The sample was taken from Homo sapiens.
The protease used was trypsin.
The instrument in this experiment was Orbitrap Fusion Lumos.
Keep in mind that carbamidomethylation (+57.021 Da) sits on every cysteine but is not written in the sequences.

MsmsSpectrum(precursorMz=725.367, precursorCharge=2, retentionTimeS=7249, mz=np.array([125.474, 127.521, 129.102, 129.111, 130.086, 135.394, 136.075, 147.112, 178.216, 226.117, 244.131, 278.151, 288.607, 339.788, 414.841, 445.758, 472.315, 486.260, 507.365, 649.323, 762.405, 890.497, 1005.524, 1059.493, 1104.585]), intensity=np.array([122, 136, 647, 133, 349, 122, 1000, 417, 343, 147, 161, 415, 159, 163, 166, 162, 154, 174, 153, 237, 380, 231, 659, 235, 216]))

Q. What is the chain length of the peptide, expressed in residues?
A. A total of 12 residues.

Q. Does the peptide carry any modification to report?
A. Yes, it is modified: cyclisation to pyroglutamate on the N-terminus.

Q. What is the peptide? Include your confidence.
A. (pyro)-QAYVDKLEELMK (0.99)

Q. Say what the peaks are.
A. 129.102 -> y1-H2O, 130.086 -> y1-NH3, 136.075 -> imm(Y), 147.112 -> y1, 278.151 -> y2, 445.758 -> y7 2+, 649.323 -> y5, 762.405 -> y6, 890.497 -> y7, 1005.524 -> y8, 1059.493 -> b9, 1104.585 -> y9